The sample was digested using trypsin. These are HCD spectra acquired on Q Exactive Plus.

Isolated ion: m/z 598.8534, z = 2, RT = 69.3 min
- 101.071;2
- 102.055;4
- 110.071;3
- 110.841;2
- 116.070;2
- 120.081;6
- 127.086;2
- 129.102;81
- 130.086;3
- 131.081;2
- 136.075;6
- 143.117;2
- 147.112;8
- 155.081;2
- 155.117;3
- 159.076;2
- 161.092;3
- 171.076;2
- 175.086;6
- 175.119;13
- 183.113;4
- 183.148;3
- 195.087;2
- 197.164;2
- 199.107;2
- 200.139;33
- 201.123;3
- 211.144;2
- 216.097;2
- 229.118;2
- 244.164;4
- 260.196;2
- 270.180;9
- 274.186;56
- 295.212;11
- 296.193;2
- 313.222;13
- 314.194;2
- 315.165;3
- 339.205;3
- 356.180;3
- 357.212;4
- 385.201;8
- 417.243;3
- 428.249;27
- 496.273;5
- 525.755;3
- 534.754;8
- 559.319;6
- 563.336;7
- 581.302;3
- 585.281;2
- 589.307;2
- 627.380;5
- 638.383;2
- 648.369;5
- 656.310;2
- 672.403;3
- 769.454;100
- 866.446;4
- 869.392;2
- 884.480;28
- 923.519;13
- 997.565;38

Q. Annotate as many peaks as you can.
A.
- 175.119: y1
- 274.186: y2
- 559.319: y5
- 672.403: y6
- 769.454: y7
- 884.480: y8
- 997.565: y9
- 563.336: y10^2+
- 200.139: b2
- 313.222: b3
- 428.249: b4
- 638.383: b6
- 923.519: b9
- 183.113: b2-NH3
- 295.212: b3-H2O
- 296.193: b3-NH3
- 339.205: b7-H2O^2+
- 183.148: int PL-CO
- 201.123: int LD-CO
- 211.144: int PL
- 229.118: int LD
- 357.212: int KLD
- 496.273: int PLGLD

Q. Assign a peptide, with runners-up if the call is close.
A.
  AKLDPLGLDVR: 99%

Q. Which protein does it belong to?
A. 2-oxoglutarate dehydrogenase, mitochondrial (AXG93_4188s1010, A0A176WDE6), residues 155 to 165.

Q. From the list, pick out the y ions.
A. y1, y2, y5, y6, y7, y8, y9 and y10.

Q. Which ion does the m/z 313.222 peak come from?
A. The signal at m/z 313.222 corresponds to b3, namely the first 3 residues (AKL), charge 1+.

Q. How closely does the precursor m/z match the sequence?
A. A theoretical m/z of 598.8535 puts the error at -0.2 ppm.